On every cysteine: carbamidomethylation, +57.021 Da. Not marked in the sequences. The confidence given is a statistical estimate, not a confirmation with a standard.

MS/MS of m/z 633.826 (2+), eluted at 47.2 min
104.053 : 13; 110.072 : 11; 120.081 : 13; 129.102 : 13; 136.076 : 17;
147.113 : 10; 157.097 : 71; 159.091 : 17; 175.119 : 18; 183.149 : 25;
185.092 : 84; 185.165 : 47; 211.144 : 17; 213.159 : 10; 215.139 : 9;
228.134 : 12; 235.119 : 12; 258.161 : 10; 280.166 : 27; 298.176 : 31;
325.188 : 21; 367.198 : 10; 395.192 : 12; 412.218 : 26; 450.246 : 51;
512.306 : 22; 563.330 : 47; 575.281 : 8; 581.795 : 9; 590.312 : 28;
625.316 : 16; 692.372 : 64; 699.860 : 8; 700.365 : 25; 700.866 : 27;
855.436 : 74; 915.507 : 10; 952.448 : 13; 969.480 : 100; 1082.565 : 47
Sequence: SPLNYEIGAFR
Probability correct: 0.99
Elemental formula: C58H87N15O17 | Explained intensity: 77% | Bond coverage: 8 of 10 | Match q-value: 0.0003 | Source protein: Obscurin (PSYICH_LOCUS8494, A0A9P0GFX6) | Neutral mass: 1265.637 Da
Interpreted peaks:
104.053 : 13 [?]; 110.072 : 11 [?]; 120.081 : 13 [F immonium]; 129.102 : 13 [?]; 136.076 : 17 [Y immonium];
147.113 : 10 [?]; 157.097 : 71 [a2+]; 159.091 : 17 [?]; 175.119 : 18 [y1+]; 183.149 : 25 [internal-PL-CO];
185.092 : 84 [b2+]; 185.165 : 47 [?]; 211.144 : 17 [internal-PL]; 213.159 : 10 [?]; 215.139 : 9 [?];
228.134 : 12 [internal-LN]; 235.119 : 12 [?]; 258.161 : 10 [?]; 280.166 : 27 [b3-H2O+]; 298.176 : 31 [b3+];
325.188 : 21 [internal-PLN]; 367.198 : 10 [?]; 395.192 : 12 [b4-NH3+]; 412.218 : 26 [b4+]; 450.246 : 51 [y4+];
512.306 : 22 [?]; 563.330 : 47 [y5+]; 575.281 : 8 [b5+]; 581.795 : 9 [y10-NH3++]; 590.312 : 28 [y10++];
625.316 : 16 [prec-NH3++]; 692.372 : 64 [y6+]; 699.860 : 8 [?]; 700.365 : 25 [?]; 700.866 : 27 [?];
855.436 : 74 [y7+]; 915.507 : 10 [?]; 952.448 : 13 [y8-NH3+]; 969.480 : 100 [y8+]; 1082.565 : 47 [y9+]

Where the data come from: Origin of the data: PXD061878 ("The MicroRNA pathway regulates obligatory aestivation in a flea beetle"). Sample source (organism): Psylliodes chrysocephalus. Sample details: material: whole body, adult females (pool of 4). The peptides result from digestion with trypsin. MS instrument: Q Exactive | fragmentation: HCD.